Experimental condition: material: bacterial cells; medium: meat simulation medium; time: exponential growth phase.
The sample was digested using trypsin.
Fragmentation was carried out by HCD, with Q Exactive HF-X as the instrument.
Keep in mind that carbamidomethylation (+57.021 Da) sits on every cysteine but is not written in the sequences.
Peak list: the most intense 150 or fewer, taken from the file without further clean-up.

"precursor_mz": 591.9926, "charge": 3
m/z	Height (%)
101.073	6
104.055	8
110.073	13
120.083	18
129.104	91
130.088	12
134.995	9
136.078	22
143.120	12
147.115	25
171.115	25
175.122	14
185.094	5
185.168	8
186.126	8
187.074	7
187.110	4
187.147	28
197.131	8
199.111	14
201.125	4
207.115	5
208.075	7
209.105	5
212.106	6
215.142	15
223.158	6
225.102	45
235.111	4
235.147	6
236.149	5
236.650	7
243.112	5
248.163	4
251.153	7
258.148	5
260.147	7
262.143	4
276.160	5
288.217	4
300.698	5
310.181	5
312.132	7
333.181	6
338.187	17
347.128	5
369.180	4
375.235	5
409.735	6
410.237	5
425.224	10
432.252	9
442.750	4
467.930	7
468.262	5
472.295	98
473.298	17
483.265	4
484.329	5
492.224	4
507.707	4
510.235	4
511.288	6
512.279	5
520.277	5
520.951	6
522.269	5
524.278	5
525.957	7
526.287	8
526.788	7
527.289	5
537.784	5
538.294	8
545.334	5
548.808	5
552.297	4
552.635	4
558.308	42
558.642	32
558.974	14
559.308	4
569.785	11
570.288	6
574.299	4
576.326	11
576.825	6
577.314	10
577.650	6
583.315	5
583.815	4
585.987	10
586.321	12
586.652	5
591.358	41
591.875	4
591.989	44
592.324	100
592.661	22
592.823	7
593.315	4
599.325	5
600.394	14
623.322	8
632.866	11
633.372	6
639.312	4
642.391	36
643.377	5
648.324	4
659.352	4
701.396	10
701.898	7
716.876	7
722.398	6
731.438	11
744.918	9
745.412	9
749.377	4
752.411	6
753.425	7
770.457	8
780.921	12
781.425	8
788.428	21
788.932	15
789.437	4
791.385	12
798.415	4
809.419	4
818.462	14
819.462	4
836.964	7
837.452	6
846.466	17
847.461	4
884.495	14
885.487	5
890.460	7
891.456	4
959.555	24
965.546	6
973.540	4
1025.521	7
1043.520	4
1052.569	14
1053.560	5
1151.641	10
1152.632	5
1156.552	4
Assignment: TPSSHIVSFSMKPVTR
Match probability: 0.99
Modifications: none
Chemical formula: C78H128N22O23S
Monoisotopic mass: 1772.9243 Da
Intensity explained: 40%
Bonds covered: 14 of 15
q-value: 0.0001
Taxon: Brochothrix thermosphacta
Fragment matches: 472.295 y4 | 591.989 parent+++ | 558.308 y15+++ | 558.642 y15+++ iso1 | 171.115 a2 | 788.428 y14++ | 120.083 imm(F) | 473.298 y4 iso1 | 788.932 y14++ iso1 | 818.462 y7 | 175.122 y1 | 558.974 y15+++ iso2 | 600.394 y5 | 199.111 b2 | 1052.569 y9 | 110.073 imm(H) | 586.321 parent-H2O+++ iso1 | 731.438 y6 | 576.326 y10++ | 632.866 y11++ | 585.987 parent-H2O+++ | 701.396 y12++ | 1151.641 y10 | 744.918 y13++ | 104.055 imm(M) | 526.287 y14+++ iso1 | 623.322 b6 | 312.132 SSH internal | 836.964 y15++ | 236.650 y4++ | 701.898 y12++ iso1 | 525.957 y14+++ | 1025.521 b10-H2O | 576.825 y10++ iso1 | 409.735 y7++ | 633.372 y11++ iso1 | 722.398 b7 | 965.546 y8 | 300.698 y5++ | 522.269 b10++ | 410.237 y7++ iso1 | 258.148 a3 | 375.235 y3 | 586.652 parent-H2O+++ iso2 | 789.437 y14++ iso2 | 559.308 y15+++ iso3 | 492.224 b5-H2O | 819.462 y7 iso1 | 1043.520 b10 | 1156.552 b11-H2O | 510.235 b5 | 483.265 y8++ | 809.419 b8
Another precursor seems to contribute: SHLSVDLVADK/2 at m/z 592.33, with 147.115 y1 | 225.102 b2 | 262.143 y2 | 333.181 y3 | 338.187 b3 | 432.252 y4 | 545.334 y5 | 846.466 y8 | 959.555 y9